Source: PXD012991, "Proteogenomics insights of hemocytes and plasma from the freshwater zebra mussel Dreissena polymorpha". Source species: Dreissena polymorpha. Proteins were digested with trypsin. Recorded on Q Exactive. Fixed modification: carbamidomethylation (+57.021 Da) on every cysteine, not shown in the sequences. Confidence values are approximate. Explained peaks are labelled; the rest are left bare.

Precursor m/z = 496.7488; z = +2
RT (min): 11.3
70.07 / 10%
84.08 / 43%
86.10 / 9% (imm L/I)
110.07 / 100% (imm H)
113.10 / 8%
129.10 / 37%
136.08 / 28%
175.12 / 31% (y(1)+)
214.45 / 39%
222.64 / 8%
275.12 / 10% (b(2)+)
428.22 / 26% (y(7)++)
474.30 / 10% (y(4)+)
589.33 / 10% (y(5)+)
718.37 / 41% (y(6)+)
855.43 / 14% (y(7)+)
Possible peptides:
#1 HHEDSVLR, probability 0.99
Share of listed intensity explained: 59%
Bonds covered: 5 of 7
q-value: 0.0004
Taxon: Dreissena polymorpha
Measured neutral mass: 991.483 Da